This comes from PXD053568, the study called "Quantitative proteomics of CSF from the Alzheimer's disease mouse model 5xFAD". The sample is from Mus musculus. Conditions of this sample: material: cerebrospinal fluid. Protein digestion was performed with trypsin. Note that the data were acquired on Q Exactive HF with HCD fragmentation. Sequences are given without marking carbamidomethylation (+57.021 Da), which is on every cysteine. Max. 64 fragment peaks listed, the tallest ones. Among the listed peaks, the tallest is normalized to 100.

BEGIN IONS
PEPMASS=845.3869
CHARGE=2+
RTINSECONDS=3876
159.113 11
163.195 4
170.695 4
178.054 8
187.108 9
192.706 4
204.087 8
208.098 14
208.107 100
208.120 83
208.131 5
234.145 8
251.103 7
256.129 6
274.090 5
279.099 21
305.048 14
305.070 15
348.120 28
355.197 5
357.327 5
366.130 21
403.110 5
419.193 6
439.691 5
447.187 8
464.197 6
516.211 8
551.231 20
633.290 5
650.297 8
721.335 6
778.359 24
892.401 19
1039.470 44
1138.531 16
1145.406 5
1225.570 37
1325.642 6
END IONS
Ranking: {"YDSVSVFNGAVSDDSK": "99%"}
Modifications: none
Chemical formula: C72H108N18O29
Matched intensity: 49%
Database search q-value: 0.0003
Measured neutral mass: 1688.759 Da
Peaks accounted for: {"1039.470": "y10", "1225.570": "y12", "348.120": "b3-H2O", "778.359": "y8", "366.130": "b3", "279.099": "b2", "551.231": "y5", "892.401": "y9", "1138.531": "y11", "159.113": "int(SV-CO)", "187.108": "int(SV)", "650.297": "y6", "234.145": "y2", "447.187": "b4-H2O", "251.103": "a2", "464.197": "y4", "721.335": "y7", "633.290": "b6-H2O"}